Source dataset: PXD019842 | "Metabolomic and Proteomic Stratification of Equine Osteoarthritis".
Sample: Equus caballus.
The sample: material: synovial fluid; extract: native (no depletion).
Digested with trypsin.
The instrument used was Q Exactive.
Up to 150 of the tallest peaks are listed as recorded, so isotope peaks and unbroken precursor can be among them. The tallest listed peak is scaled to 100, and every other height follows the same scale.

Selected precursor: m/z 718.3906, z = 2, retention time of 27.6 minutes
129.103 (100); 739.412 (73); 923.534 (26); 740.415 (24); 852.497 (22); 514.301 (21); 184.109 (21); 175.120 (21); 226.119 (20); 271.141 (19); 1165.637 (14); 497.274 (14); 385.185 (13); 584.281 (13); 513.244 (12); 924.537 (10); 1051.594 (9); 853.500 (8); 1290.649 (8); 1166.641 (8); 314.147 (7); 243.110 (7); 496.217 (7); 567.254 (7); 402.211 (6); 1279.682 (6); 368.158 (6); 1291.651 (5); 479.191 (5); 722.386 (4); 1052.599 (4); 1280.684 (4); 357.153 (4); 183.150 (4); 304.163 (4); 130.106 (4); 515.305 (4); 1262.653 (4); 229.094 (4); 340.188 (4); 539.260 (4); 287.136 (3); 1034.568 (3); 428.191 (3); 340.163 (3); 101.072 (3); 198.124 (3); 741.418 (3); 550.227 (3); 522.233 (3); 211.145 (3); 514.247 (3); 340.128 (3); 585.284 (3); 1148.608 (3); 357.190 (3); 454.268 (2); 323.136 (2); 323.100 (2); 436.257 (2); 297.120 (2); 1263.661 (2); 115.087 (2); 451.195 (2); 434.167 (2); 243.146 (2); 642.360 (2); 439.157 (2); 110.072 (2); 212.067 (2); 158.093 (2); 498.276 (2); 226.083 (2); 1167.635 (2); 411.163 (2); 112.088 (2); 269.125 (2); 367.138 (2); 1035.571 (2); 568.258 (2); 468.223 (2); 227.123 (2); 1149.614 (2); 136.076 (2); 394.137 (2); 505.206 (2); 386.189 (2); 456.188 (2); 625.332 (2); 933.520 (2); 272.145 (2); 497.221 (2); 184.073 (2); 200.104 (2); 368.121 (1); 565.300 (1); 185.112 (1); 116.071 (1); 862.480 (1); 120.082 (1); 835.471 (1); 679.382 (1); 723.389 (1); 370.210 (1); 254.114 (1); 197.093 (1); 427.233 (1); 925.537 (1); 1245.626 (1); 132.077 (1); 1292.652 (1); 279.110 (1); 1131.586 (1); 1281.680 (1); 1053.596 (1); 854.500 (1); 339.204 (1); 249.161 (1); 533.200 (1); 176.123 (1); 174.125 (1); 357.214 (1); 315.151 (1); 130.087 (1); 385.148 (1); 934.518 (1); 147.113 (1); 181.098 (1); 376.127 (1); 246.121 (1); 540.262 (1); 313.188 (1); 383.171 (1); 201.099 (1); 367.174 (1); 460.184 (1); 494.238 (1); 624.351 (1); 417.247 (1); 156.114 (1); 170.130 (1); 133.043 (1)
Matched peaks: {"175.12": "y1", "304.16": "y2", "417.25": "y3", "514.30": "y4", "642.36": "y5", "739.41": "y6", "370.21": "y6(2+)", "852.50": "y7", "923.53": "y8", "1051.59": "y9", "1165.64": "y10", "1279.68": "y11", "271.14": "b2", "385.19": "b3", "513.24": "b4", "584.28": "b5", "158.09": "y1-NH3", "287.14": "y2-NH3", "497.27": "y4-NH3", "624.35": "y5-H2O", "625.33": "y5-NH3", "722.39": "y6-NH3", "835.47": "y7-NH3", "1034.57": "y9-NH3", "1148.61": "y10-NH3", "1262.65": "y11-NH3", "254.11": "b2-NH3", "367.17": "b3-H2O", "368.16": "b3-NH3", "496.22": "b4-NH3", "567.25": "b5-NH3", "129.10": "a1", "243.15": "a2", "357.19": "a3", "183.15": "internal-LP-CO", "198.12": "internal-PQ-CO", "200.10": "internal-QA", "201.10": "internal-NN-CO", "211.15": "internal-LP", "226.12": "internal-PQ", "229.09": "internal-NN", "243.11": "internal-NQ", "313.19": "internal-QAL", "314.15": "internal-NQA", "339.20": "internal-LPQ", "340.19": "internal-PIE", "357.15": "internal-NNQ", "427.23": "internal-NQAL", "428.19": "internal-NNQA", "436.26": "internal-LPQP", "565.30": "internal-PQPIE", "101.07": "imm(Q)", "112.09": "imm(R-NH3)", "130.11": "a1 iso1", "176.12": "y1 iso1", "227.12": "internal-PQ iso1", "272.15": "b2 iso1", "315.15": "internal-NQA iso1", "386.19": "b3 iso1", "497.22": "b4-NH3 iso1", "498.28": "y4-NH3 iso1", "514.25": "b4 iso1", "515.31": "y4 iso1", "568.26": "b5-NH3 iso1", "585.28": "b5 iso1", "723.39": "y6-NH3 iso1", "740.42": "y6 iso1", "741.42": "y6 iso2", "853.50": "y7 iso1", "854.50": "y7 iso2", "924.54": "y8 iso1", "925.54": "y8 iso2", "1035.57": "y9-NH3 iso1", "1052.60": "y9 iso1", "1053.60": "y9 iso2", "1149.61": "y10-NH3 iso1", "1166.64": "y10 iso1", "1167.64": "y10 iso2", "1263.66": "y11-NH3 iso1", "1280.68": "y11 iso1", "1281.68": "y11 iso2"}
Possible identities:
1. [Carbamidomethyl]-VNNQALPQPIER: 0.80
Neutral mass: 1434.767 Da